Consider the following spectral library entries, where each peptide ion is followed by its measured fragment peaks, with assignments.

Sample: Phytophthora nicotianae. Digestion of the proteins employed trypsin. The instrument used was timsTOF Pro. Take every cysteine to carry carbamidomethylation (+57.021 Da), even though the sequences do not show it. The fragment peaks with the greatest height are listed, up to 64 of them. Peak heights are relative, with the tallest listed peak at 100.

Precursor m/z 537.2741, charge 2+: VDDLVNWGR
232.144	2	y2+
328.182	1	?
330.132	24	b3+
359.110	1	?
384.172	2	?
397.212	8	?
401.191	3	y3-NH3+
415.219	11	a4+
417.222	1	?
418.221	13	y3+
429.207	2	?
443.216	12	b4+
451.250	1	?
480.235	2	?
496.286	2	?
497.246	4	?
514.285	4	a5+
515.237	4	y4-NH3+
526.216	1	?
529.763	1	?
532.264	85	y4+
542.282	1	b5+
543.235	3	?
558.258	1	?
578.246	1	?
588.327	1	?
592.347	1	?
611.302	2	?
614.310	5	y5-NH3+
624.312	3	?
631.333	100	y5+
639.301	2	b6-NH3+
641.315	1	?
642.299	6	?
656.322	2	b6+
721.366	3	?
727.391	1	y6-NH3+
729.328	1	?
732.382	1	?
744.416	48	y6+
758.313	1	?
789.470	1	?
842.411	5	b7+
845.389	1	?
859.445	97	y7+
863.687	1	?
864.378	1	?
869.424	1	?
879.432	2	?
902.507	4	?
940.465	1	?
956.460	3	y8-H2O+
957.467	6	?
974.472	85	y8+
984.459	5	?
986.453	2	?
1056.508	10	?
1073.542	9	p+
Confidence in the match: 99%

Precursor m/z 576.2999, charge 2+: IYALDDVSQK
247.107	3	?
277.157	8	b2+
326.144	6	?
331.227	5	?
360.247	7	?
383.193	3	?
403.161	4	?
410.132	5	?
415.219	5	?
445.697	5	?
449.305	4	?
457.334	5	?
458.715	4	?
461.273	4	b4+
463.679	2	?
481.743	3	?
486.189	5	?
490.205	6	?
495.291	3	?
519.762	2	y9++
555.210	5	?
565.270	2	?
566.765	10	?
574.570	3	?
599.254	4	?
604.341	8	?
632.292	3	?
647.370	4	?
681.391	3	?
691.338	6	b6+
700.418	3	?
704.416	3	?
711.338	4	?
723.187	8	?
733.329	9	?
783.403	8	?
804.404	29	y7+
806.683	2	?
821.426	2	?
835.432	12	?
844.463	2	?
862.449	4	?
865.115	3	?
875.447	100	y8+
887.450	4	?
904.546	2	?
905.458	12	?
926.017	5	?
941.556	4	?
949.518	3	?
953.606	3	?
967.465	6	?
980.479	5	?
1025.488	2	?
1038.489	66	?
1040.514	8	?
1069.562	6	?
1151.594	47	p+
Confidence in the match: 98%

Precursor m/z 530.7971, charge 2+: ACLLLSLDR
232.077	2	b2+
246.126	1	internal CL-CO
254.151	2	?
274.121	2	internal CL
296.197	2	?
317.163	2	a3+
345.157	8	b3+
367.234	4	?
403.230	3	y3+
412.305	1	?
430.251	2	?
458.259	1	?
490.264	21	y4+
495.280	4	y8++
522.276	1	p-NH3++
545.274	3	?
561.316	2	?
576.307	1	?
585.344	2	y5-H2O+
603.346	58	y5+
628.339	1	?
636.381	1	?
698.421	5	y6-H2O+
701.450	2	?
704.420	2	?
714.346	1	?
716.434	74	y6+
716.516	2	?
720.177	1	?
724.078	1	?
727.508	1	?
733.350	1	?
738.384	2	?
790.445	2	?
794.387	2	?
799.369	2	?
829.513	100	y7+
835.454	1	?
843.540	1	?
847.446	2	?
861.369	2	?
870.479	2	?
989.546	3	y8+
Confidence in the match: 99%

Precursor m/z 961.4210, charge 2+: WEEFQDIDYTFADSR
316.131	1	b2+
445.176	2	b3+
448.219	1	y4+
564.253	1	a4+
592.245	3	b4+
595.286	2	y5+
696.336	3	y6+
720.301	3	b5+
818.308	2	b6-NH3+
835.326	3	b6+
859.402	3	y7+
931.389	1	b7-NH3+
948.418	3	b7+
952.412	1	p-H2O++
974.428	9	y8+
1087.514	3	y9+
1202.539	3	y10+
1330.600	3	y11+
1477.665	1	y12+
1606.722	2	y13+
1904.815	12	?
1921.835	100	p+
Confidence in the match: 99%

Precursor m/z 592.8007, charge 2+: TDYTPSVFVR
237.128	1	?
265.117	1	?
284.190	1	?
311.173	1	?
334.158	2	?
362.138	2	b3-H2O+
380.150	8	b3+
403.234	3	y7++
421.256	1	y3+
435.195	3	?
436.177	2	?
445.192	1	?
450.225	1	?
453.207	2	?
457.228	1	?
463.195	3	?
464.184	1	?
481.195	11	b4+
486.225	1	?
503.847	1	?
520.327	4	y4+
574.279	2	?
607.358	5	y5+
609.311	5	?
622.301	3	?
670.454	4	?
674.369	1	?
680.358	7	?
687.393	2	y6-NH3+
699.445	15	?
702.363	3	?
704.414	100	y6+
705.524	1	?
706.415	2	?
751.345	4	?
761.434	2	?
772.418	1	?
773.424	2	?
805.463	24	y7+
808.365	18	?
809.526	2	?
811.482	2	?
815.451	1	?
827.487	5	?
828.437	3	?
838.543	4	?
859.456	3	?
921.444	6	?
921.579	2	?
922.483	3	?
937.492	1	?
938.466	1	?
939.584	5	?
950.512	4	y8-H2O+
955.508	1	?
968.527	23	y8+
1035.488	1	?
1080.510	1	?
1083.557	3	y9+
1122.518	2	?
1148.563	4	?
1166.598	15	?
1184.572	8	?
Confidence in the match: 99%